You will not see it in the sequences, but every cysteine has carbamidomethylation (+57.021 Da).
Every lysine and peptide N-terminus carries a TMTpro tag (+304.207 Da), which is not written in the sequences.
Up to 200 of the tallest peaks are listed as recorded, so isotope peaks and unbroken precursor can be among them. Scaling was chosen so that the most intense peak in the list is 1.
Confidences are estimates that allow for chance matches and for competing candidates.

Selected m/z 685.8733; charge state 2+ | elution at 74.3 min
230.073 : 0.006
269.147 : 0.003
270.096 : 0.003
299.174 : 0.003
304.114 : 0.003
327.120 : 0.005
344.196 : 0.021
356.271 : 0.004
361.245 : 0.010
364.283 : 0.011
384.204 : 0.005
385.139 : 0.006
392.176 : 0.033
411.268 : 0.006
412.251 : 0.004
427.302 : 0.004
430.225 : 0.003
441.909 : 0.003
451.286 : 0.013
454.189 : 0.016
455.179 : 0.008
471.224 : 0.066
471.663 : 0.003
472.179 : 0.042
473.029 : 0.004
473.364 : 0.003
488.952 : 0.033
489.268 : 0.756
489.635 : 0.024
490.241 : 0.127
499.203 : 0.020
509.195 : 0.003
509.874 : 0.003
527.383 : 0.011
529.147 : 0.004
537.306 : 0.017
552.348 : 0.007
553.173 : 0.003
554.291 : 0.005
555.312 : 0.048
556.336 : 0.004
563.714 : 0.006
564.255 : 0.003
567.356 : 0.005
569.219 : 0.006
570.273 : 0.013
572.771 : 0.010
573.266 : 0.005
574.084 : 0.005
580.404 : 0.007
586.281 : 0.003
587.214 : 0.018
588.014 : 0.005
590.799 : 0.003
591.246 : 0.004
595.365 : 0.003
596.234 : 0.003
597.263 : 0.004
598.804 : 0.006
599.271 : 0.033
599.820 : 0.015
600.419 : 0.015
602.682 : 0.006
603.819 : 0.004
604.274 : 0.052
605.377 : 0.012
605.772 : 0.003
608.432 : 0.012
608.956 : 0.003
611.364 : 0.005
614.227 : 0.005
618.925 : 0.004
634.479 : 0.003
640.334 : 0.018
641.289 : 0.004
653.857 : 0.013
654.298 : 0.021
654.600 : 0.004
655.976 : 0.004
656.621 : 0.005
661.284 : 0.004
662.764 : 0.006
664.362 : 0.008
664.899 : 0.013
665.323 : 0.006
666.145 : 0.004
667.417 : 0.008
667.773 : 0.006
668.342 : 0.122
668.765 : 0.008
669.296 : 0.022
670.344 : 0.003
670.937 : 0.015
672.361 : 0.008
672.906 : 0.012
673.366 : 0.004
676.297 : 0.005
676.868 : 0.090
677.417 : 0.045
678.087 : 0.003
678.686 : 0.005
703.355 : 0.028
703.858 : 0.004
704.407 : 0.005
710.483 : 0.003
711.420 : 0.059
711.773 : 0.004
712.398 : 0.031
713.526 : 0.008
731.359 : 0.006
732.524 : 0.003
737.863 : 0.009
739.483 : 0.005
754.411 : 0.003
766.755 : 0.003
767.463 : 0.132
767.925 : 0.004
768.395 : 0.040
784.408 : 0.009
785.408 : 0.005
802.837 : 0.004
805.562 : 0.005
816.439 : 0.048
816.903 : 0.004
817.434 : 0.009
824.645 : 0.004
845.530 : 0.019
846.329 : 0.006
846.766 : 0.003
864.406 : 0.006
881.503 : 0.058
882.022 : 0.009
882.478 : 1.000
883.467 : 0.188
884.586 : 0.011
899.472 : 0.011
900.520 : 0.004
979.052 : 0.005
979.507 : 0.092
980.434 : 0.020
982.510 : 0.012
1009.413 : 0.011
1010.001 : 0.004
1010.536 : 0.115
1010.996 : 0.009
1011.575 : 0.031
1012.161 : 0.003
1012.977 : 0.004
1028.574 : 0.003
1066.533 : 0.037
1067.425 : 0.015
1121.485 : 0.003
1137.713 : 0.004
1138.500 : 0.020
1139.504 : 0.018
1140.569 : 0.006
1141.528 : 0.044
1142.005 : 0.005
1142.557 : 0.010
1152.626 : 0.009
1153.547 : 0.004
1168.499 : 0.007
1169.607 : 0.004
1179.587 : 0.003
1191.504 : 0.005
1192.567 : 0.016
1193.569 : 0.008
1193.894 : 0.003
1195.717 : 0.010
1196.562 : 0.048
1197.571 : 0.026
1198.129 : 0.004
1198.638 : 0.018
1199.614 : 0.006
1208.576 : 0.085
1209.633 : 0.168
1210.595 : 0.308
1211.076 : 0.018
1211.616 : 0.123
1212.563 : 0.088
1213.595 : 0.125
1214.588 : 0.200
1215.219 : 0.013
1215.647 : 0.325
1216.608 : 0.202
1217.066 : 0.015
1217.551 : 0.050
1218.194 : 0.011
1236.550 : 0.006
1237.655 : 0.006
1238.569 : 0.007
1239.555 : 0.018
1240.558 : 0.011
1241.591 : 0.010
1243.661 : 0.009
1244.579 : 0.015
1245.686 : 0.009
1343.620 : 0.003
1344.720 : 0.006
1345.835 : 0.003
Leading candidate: SYLVDQWR [confident, 99%]
Molecular formula: C57[13C]7H96N14[15N]2O17; Calculated mass: 1369.7315 Da; Precursor error: +0.4 ppm; Matched intensity: 43%; Backbone bonds with an ion: 6 of 7; Observed mass: 1369.732 Da; Residues whose order the peaks leave open: W7-R8
Matched peaks: y3 (489.268), y4 (604.274), y5 (703.355), y6 (816.439), y7 (979.507), y7^2 (490.241), b2 (555.312), b4 (767.463), b5 (882.478), b6 (1010.536), y4-18 (586.281), b2-18 (537.306), b7-17 (1179.587), precursor-18^2 (676.868), y6 M+1 (817.434), b5 M+1 (883.467)

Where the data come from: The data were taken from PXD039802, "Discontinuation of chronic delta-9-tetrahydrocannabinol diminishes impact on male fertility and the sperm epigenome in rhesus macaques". Sample species: Macaca mulatta. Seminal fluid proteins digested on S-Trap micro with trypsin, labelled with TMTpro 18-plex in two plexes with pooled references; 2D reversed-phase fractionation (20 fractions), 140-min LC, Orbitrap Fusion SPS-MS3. Enzyme used for proteolysis: trypsin. Tandem mass spectra were obtained on Orbitrap Fusion.